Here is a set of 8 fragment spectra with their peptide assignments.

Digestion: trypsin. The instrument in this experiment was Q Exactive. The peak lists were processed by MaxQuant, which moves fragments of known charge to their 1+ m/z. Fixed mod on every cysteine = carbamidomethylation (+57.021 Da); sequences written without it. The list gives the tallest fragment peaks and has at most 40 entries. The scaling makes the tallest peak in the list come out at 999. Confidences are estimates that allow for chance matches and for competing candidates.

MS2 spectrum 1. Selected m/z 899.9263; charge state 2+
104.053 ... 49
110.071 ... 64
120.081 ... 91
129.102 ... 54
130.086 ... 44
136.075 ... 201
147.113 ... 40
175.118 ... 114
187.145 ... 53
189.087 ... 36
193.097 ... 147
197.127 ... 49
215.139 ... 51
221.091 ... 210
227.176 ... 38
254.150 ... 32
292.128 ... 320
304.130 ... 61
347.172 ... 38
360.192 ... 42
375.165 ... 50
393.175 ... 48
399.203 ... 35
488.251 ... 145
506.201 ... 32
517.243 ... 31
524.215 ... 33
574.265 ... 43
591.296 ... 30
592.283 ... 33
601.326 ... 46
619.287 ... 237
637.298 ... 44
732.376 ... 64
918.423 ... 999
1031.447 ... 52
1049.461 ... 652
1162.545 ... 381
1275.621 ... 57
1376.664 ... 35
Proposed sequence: GYAMTLIMPSNSTQER (very high)
Cleavages seen: 8 of 15 | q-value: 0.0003 | Neutral mass: 1797.838 Da
Ions assigned:
104.053 ... 49 (M immonium)
110.071 ... 64 (unknown)
120.081 ... 91 (unknown)
129.102 ... 54 (unknown)
130.086 ... 44 (unknown)
136.075 ... 201 (Y immonium)
147.113 ... 40 (unknown)
175.118 ... 114 (y(1))
187.145 ... 53 (TL-CO internal)
189.087 ... 36 (ST internal)
193.097 ... 147 (a(2))
197.127 ... 49 (TL-H2O internal)
215.139 ... 51 (TL internal)
221.091 ... 210 (b(2))
227.176 ... 38 (LI internal)
254.150 ... 32 (unknown)
292.128 ... 320 (b(3))
304.130 ... 61 (AMT internal)
347.172 ... 38 (unknown)
360.192 ... 42 (unknown)
375.165 ... 50 (unknown)
393.175 ... 48 (unknown)
399.203 ... 35 (unknown)
488.251 ... 145 (unknown)
506.201 ... 32 (b(5)-H2O)
517.243 ... 31 (unknown)
524.215 ... 33 (b(5))
574.265 ... 43 (unknown)
591.296 ... 30 (unknown)
592.283 ... 33 (unknown)
601.326 ... 46 (unknown)
619.287 ... 237 (b(6)-H2O)
637.298 ... 44 (b(6))
732.376 ... 64 (b(7)-H2O)
918.423 ... 999 (y(8))
1031.447 ... 52 (y(9)-H2O)
1049.461 ... 652 (y(9))
1162.545 ... 381 (y(10))
1275.621 ... 57 (y(11))
1376.664 ... 35 (y(12))

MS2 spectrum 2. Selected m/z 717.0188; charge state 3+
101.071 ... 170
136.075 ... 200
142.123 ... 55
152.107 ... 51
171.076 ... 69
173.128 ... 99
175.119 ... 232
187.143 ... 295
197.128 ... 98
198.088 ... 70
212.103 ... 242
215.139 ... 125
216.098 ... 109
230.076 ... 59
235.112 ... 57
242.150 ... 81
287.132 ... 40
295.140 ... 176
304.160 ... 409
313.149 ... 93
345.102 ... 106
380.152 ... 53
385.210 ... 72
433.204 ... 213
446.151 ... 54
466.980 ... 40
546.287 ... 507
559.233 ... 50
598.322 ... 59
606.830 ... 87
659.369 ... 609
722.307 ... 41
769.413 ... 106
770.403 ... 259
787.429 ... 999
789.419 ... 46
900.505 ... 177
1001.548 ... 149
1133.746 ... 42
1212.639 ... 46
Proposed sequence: LTDNDYQSPNTLQLLEER (very high)
Cleavages seen: 12 of 17 | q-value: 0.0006 | Neutral mass: 2148.035 Da
Ions assigned:
101.071 ... 170 (Q immonium)
136.075 ... 200 (Y immonium)
142.123 ... 55 (unknown)
152.107 ... 51 (unknown)
171.076 ... 69 (unknown)
173.128 ... 99 (unknown)
175.119 ... 232 (y(1))
187.143 ... 295 (a(2))
197.128 ... 98 (b(2)-H2O)
198.088 ... 70 (QS-H2O internal)
212.103 ... 242 (PN internal)
215.139 ... 125 (b(2))
216.098 ... 109 (QS internal)
230.076 ... 59 (DN internal)
235.112 ... 57 (unknown)
242.150 ... 81 (LQ internal)
287.132 ... 40 (y(2)-NH3)
295.140 ... 176 (QSP-H2O internal)
304.160 ... 409 (y(2))
313.149 ... 93 (QSP internal)
345.102 ... 106 (DND internal)
380.152 ... 53 (unknown)
385.210 ... 72 (y(6)-H2O^2)
433.204 ... 213 (y(3))
446.151 ... 54 (TDND internal)
466.980 ... 40 (unknown)
546.287 ... 507 (y(4))
559.233 ... 50 (b(5))
598.322 ... 59 (y(10)-NH3^2)
606.830 ... 87 (y(10)^2)
659.369 ... 609 (y(5))
722.307 ... 41 (b(6))
769.413 ... 106 (y(6)-H2O)
770.403 ... 259 (y(6)-NH3)
787.429 ... 999 (y(6))
789.419 ... 46 (unknown)
900.505 ... 177 (y(7))
1001.548 ... 149 (y(8))
1133.746 ... 42 (unknown)
1212.639 ... 46 (y(10))

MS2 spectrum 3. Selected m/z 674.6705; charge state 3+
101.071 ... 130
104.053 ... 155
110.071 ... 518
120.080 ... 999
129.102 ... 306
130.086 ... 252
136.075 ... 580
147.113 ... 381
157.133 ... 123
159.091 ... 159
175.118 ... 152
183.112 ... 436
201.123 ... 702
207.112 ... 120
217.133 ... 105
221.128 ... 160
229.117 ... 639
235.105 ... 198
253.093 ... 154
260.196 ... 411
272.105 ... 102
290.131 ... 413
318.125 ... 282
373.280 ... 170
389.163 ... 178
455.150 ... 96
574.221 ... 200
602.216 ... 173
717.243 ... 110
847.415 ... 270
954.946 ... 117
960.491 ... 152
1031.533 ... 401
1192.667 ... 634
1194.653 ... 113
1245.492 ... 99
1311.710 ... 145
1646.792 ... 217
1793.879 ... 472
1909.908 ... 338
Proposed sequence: IDFSDDHPFVNAYQLLK (high)
Cleavages seen: 5 of 16 | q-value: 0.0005 | Neutral mass: 2020.990 Da
Ions assigned:
101.071 ... 130 (Q immonium)
104.053 ... 155 (unknown)
110.071 ... 518 (H immonium)
120.080 ... 999 (F immonium)
129.102 ... 306 (y(1)-H2O)
130.086 ... 252 (y(1)-NH3)
136.075 ... 580 (Y immonium)
147.113 ... 381 (y(1))
157.133 ... 123 (unknown)
159.091 ... 159 (unknown)
175.118 ... 152 (unknown)
183.112 ... 436 (unknown)
201.123 ... 702 (a(2))
207.112 ... 120 (FS-CO internal)
217.133 ... 105 (unknown)
221.128 ... 160 (unknown)
229.117 ... 639 (b(2))
235.105 ... 198 (FS internal)
253.093 ... 154 (DH internal)
260.196 ... 411 (y(2))
272.105 ... 102 (unknown)
290.131 ... 413 (unknown)
318.125 ... 282 (unknown)
373.280 ... 170 (y(3))
389.163 ... 178 (unknown)
455.150 ... 96 (SDDH internal)
574.221 ... 200 (unknown)
602.216 ... 173 (unknown)
717.243 ... 110 (unknown)
847.415 ... 270 (unknown)
954.946 ... 117 (unknown)
960.491 ... 152 (unknown)
1031.533 ... 401 (unknown)
1192.667 ... 634 (y(10))
1194.653 ... 113 (unknown)
1245.492 ... 99 (unknown)
1311.710 ... 145 (unknown)
1646.792 ... 217 (unknown)
1793.879 ... 472 (y(15))
1909.908 ... 338 (unknown)

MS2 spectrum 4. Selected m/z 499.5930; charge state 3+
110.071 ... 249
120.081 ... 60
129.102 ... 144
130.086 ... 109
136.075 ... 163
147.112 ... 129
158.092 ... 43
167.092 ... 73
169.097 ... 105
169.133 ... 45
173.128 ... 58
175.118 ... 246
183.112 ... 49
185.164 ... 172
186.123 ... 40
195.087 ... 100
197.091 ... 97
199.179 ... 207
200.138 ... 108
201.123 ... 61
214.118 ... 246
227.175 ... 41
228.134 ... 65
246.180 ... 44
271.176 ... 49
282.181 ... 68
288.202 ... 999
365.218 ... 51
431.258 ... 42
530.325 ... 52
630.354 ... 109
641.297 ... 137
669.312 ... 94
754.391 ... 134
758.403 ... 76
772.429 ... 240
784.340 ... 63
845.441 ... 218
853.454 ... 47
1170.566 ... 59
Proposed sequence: VNLMGHSQGGIDIR (very high)
Cleavages seen: 6 of 13 | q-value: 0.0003 | Neutral mass: 1495.757 Da
Ions assigned:
110.071 ... 249 (H immonium)
120.081 ... 60 (unknown)
129.102 ... 144 (unknown)
130.086 ... 109 (unknown)
136.075 ... 163 (unknown)
147.112 ... 129 (unknown)
158.092 ... 43 (y(1)-NH3)
167.092 ... 73 (GH-CO internal)
169.097 ... 105 (unknown)
169.133 ... 45 (unknown)
173.128 ... 58 (unknown)
175.118 ... 246 (y(1))
183.112 ... 49 (unknown)
185.164 ... 172 (unknown)
186.123 ... 40 (a(2))
195.087 ... 100 (GH internal)
197.091 ... 97 (b(2)-NH3)
199.179 ... 207 (unknown)
200.138 ... 108 (NL-CO internal)
201.123 ... 61 (unknown)
214.118 ... 246 (b(2))
227.175 ... 41 (unknown)
228.134 ... 65 (NL internal)
246.180 ... 44 (unknown)
271.176 ... 49 (y(2)-NH3)
282.181 ... 68 (unknown)
288.202 ... 999 (y(2))
365.218 ... 51 (unknown)
431.258 ... 42 (unknown)
530.325 ... 52 (unknown)
630.354 ... 109 (y(6))
641.297 ... 137 (unknown)
669.312 ... 94 (unknown)
754.391 ... 134 (unknown)
758.403 ... 76 (unknown)
772.429 ... 240 (unknown)
784.340 ... 63 (unknown)
845.441 ... 218 (y(8))
853.454 ... 47 (unknown)
1170.566 ... 59 (y(11))

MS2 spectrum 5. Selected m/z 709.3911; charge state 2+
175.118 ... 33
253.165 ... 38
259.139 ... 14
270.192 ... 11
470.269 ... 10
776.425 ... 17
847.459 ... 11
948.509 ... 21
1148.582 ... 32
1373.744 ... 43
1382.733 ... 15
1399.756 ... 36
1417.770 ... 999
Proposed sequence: LRAETAGSGVTVTR (high)
Cleavages seen: 5 of 13 | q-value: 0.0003 | Neutral mass: 1416.768 Da
Ions assigned:
175.118 ... 33 (y(1))
253.165 ... 38 (b(2)-NH3)
259.139 ... 14 (y(2)-NH3)
270.192 ... 11 (b(2))
470.269 ... 10 (b(4))
776.425 ... 17 (y(8))
847.459 ... 11 (y(9))
948.509 ... 21 (y(10))
1148.582 ... 32 (y(12))
1373.744 ... 43 (unknown)
1382.733 ... 15 (unknown)
1399.756 ... 36 (unknown)
1417.770 ... 999 (p)

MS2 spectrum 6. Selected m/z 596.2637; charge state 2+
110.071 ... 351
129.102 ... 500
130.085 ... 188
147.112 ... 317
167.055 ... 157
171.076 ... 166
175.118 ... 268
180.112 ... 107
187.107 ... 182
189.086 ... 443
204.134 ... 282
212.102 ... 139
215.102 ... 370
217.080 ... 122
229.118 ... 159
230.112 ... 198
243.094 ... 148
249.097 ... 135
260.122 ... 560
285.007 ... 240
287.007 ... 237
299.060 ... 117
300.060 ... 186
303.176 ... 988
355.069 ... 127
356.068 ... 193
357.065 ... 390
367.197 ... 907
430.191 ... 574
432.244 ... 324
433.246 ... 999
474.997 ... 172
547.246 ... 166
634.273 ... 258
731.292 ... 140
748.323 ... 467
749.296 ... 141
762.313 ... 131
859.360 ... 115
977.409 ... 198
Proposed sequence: VDTQNSEDQR (very high)
Cleavages seen: 6 of 9 | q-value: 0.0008 | Neutral mass: 1190.513 Da
Ions assigned:
110.071 ... 351 (unknown)
129.102 ... 500 (unknown)
130.085 ... 188 (unknown)
147.112 ... 317 (unknown)
167.055 ... 157 (unknown)
171.076 ... 166 (unknown)
175.118 ... 268 (y(1))
180.112 ... 107 (unknown)
187.107 ... 182 (a(2))
189.086 ... 443 (unknown)
204.134 ... 282 (unknown)
212.102 ... 139 (unknown)
215.102 ... 370 (b(2))
217.080 ... 122 (unknown)
229.118 ... 159 (unknown)
230.112 ... 198 (unknown)
243.094 ... 148 (unknown)
249.097 ... 135 (unknown)
260.122 ... 560 (unknown)
285.007 ... 240 (unknown)
287.007 ... 237 (unknown)
299.060 ... 117 (unknown)
300.060 ... 186 (unknown)
303.176 ... 988 (y(2))
355.069 ... 127 (unknown)
356.068 ... 193 (unknown)
357.065 ... 390 (unknown)
367.197 ... 907 (unknown)
430.191 ... 574 (unknown)
432.244 ... 324 (unknown)
433.246 ... 999 (unknown)
474.997 ... 172 (unknown)
547.246 ... 166 (y(4))
634.273 ... 258 (y(5))
731.292 ... 140 (y(6)-NH3)
748.323 ... 467 (y(6))
749.296 ... 141 (unknown)
762.313 ... 131 (unknown)
859.360 ... 115 (y(7)-NH3)
977.409 ... 198 (y(8))

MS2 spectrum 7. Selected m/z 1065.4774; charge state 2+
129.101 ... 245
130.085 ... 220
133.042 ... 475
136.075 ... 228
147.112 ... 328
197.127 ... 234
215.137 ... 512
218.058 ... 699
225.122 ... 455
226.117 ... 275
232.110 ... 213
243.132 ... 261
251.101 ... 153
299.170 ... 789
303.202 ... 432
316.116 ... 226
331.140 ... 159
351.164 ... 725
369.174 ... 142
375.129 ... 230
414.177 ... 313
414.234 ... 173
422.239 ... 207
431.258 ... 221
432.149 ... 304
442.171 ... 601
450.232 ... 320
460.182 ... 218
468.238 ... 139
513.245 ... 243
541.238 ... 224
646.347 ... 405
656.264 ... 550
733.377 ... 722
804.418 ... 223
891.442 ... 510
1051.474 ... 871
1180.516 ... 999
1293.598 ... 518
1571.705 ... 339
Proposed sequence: ELGCVDYLECSASSQQGVK (very high)
Cleavages seen: 13 of 18 | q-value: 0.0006 | Source protein: Rho family GTPase (DASC09_042400, A0AAV5QQU8) | Neutral mass: 2128.940 Da
Ions assigned:
129.101 ... 245 (y(1)-H2O)
130.085 ... 220 (y(1)-NH3)
133.042 ... 475 (C(cam) immonium)
136.075 ... 228 (Y immonium)
147.112 ... 328 (y(1))
197.127 ... 234 (unknown)
215.137 ... 512 (a(2))
218.058 ... 699 (GC internal)
225.122 ... 455 (b(2)-H2O)
226.117 ... 275 (unknown)
232.110 ... 213 (unknown)
243.132 ... 261 (b(2))
251.101 ... 153 (unknown)
299.170 ... 789 (unknown)
303.202 ... 432 (y(3))
316.116 ... 226 (unknown)
331.140 ... 159 (LGC internal)
351.164 ... 725 (unknown)
369.174 ... 142 (unknown)
375.129 ... 230 (CVD internal)
414.177 ... 313 (unknown)
414.234 ... 173 (y(4)-NH3)
422.239 ... 207 (unknown)
431.258 ... 221 (y(4))
432.149 ... 304 (GCVD internal)
442.171 ... 601 (b(4)-H2O)
450.232 ... 320 (unknown)
460.182 ... 218 (b(4))
468.238 ... 139 (unknown)
513.245 ... 243 (unknown)
541.238 ... 224 (b(5)-H2O)
646.347 ... 405 (y(6))
656.264 ... 550 (b(6)-H2O)
733.377 ... 722 (y(7))
804.418 ... 223 (y(8))
891.442 ... 510 (y(9))
1051.474 ... 871 (y(10))
1180.516 ... 999 (y(11))
1293.598 ... 518 (y(12))
1571.705 ... 339 (y(14))

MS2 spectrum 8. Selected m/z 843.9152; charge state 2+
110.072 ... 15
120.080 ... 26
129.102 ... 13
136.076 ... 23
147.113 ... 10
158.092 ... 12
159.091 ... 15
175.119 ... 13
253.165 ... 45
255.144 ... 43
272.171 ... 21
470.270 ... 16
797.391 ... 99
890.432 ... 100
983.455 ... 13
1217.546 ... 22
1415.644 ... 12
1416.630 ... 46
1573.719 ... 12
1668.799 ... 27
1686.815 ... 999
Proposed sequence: IRAESFADFYSQPR (high)
Cleavages seen: 6 of 13 | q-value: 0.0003 | Neutral mass: 1685.816 Da
Ions assigned:
110.072 ... 15 (unknown)
120.080 ... 26 (F immonium)
129.102 ... 13 (unknown)
136.076 ... 23 (Y immonium)
147.113 ... 10 (unknown)
158.092 ... 12 (y(1)-NH3)
159.091 ... 15 (unknown)
175.119 ... 13 (y(1))
253.165 ... 45 (b(2)-NH3)
255.144 ... 43 (y(2)-NH3)
272.171 ... 21 (y(2))
470.270 ... 16 (b(4))
797.391 ... 99 (y(6))
890.432 ... 100 (b(8))
983.455 ... 13 (y(8))
1217.546 ... 22 (y(10))
1415.644 ... 12 (b(12))
1416.630 ... 46 (unknown)
1573.719 ... 12 (y(13))
1668.799 ... 27 (unknown)
1686.815 ... 999 (p)